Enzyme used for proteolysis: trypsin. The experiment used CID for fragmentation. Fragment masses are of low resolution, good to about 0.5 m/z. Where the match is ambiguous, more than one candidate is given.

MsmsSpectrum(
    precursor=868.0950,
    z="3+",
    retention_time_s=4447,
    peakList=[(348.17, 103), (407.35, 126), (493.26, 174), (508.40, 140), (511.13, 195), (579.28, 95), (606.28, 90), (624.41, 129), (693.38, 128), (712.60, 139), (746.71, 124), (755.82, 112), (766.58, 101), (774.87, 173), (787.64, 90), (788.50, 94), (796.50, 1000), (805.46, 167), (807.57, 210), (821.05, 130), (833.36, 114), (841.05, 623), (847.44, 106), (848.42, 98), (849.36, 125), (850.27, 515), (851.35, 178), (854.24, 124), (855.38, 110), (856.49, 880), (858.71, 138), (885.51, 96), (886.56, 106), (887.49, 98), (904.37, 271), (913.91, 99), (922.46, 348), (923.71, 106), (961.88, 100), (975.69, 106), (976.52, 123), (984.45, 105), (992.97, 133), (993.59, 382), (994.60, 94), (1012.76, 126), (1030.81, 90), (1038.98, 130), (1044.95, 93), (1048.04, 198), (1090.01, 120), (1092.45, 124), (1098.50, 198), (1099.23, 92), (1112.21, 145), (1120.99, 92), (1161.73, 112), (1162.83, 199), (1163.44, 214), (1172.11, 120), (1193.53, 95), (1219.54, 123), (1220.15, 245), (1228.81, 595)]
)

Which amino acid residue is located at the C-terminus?
That is lysine (K).

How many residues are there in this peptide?
Length: 24 residues.

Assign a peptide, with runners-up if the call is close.
YVVEGNGNAPNFFTVADNGQTFLK [very strong, 99%]

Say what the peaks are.
796.50: b15-H2O++, 841.05: b16++, 1228.81: b23++, 850.27: y15++, 993.59: y9, 922.46: y8, 904.37: b9, 807.57: y7, 1098.50: b21++ or b11-NH3, 805.46: b15++ or a8, 508.40: y4, 693.38: y6, 407.35: y3, 1092.45: y10, 976.52: y9-NH3, 1172.11: b22++, 833.36: b8, 886.56: b9-H2O, 885.51: y16++, 1193.53: y11, 994.60: y9 M+1, 1120.99: y21++

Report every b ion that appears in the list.
b8, b9, b16, b22 and b23.

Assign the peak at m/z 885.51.
The ion observed at m/z 885.51 is y16++. It represents the last 16 residues (APNFFTVADNGQTFLK), charge 2+.

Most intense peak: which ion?
m/z 796.50 is identified as b15-H2O++, representing the first 15 residues (YVVEGNGNAPNFFTV), charge 2+ after loss of water.

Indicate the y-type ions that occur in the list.
y3, y4, y6, y7, y8, y9, y10, y11, y15, y16 and y21.